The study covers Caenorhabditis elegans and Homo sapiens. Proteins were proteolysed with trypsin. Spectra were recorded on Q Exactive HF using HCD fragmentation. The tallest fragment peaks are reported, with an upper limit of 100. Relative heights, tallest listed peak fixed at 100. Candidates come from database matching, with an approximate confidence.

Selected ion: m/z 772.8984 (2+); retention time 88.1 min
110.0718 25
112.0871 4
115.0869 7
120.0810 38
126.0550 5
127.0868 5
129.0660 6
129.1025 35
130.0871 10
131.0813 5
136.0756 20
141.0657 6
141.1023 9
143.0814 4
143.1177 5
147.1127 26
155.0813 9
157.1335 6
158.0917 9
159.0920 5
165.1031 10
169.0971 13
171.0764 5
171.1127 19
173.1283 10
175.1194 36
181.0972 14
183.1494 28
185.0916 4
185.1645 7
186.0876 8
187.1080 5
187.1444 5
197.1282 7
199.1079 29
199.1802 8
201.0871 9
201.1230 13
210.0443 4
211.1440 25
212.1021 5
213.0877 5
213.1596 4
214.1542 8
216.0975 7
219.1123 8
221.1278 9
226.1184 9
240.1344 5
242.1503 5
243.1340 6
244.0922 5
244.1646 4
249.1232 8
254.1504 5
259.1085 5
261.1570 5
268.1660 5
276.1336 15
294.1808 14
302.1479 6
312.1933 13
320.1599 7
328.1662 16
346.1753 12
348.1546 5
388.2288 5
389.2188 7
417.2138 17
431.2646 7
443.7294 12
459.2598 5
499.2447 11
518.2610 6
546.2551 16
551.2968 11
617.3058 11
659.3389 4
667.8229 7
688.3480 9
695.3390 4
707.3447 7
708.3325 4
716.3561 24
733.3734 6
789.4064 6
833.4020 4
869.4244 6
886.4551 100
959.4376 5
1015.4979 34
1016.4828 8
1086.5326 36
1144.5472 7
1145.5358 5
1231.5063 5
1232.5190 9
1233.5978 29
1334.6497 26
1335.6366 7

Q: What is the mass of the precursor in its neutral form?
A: Applying (m/z − 1.00728) × 2 yields 1543.782 Da.

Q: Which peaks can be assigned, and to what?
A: y(7) 886.4551; imm. F 120.0810; y(9) 1086.5326; y(1) 175.1194; y(8) 1015.4979; y(10) 1233.5978; int(PT) 199.1079; a(2) 183.1494; y(11) 1334.6497; b(2) 211.1440; imm. H 110.0718; y(12)++ 716.3561; imm. Y 136.0756; int(PT-CO) 171.1127; int(PTFA) 417.2138; int(PTF-H2O) 328.1662; int(PTFAE) 546.2551; b(3)-H2O 294.1808; int(PT-H2O) 181.0972; b(3) 312.1933; int(PTF) 346.1753; y(7)++ 443.7294; y(10)++ 617.3058; y(8)-H2O++ 499.2447; y(4) 551.2968; y(1)-NH3 158.0917; int(AE) 201.0871; int(TF-CO) 221.1278; y(5) 688.3480; int(TF) 249.1232; int(FA) 219.1123; int(TFA) 320.1599; y(11)++ 667.8229; a(4) 431.2646; y(12)-H2O++ 707.3447; int(TFA-H2O) 302.1479; y(7)-NH3 869.4244; y(6) 789.4064; y(3) 388.2288; b(4) 459.2598; int(FAE) 348.1546; b(6) 659.3389; imm. R-NH3 112.0871

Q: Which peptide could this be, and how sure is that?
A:
* LPTFAEPTHYNVR (confident)

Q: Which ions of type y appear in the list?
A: y1, y3, y4, y5, y6, y7, y8, y9, y10, y11 and y12.

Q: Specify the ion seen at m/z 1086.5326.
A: The ion observed at m/z 1086.5326 is y(9). It represents the last 9 residues (AEPTHYNVR), charge 1+.

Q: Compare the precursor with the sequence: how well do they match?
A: The calculated m/z equals 772.8964; accordingly, the error equals +2.5 ppm.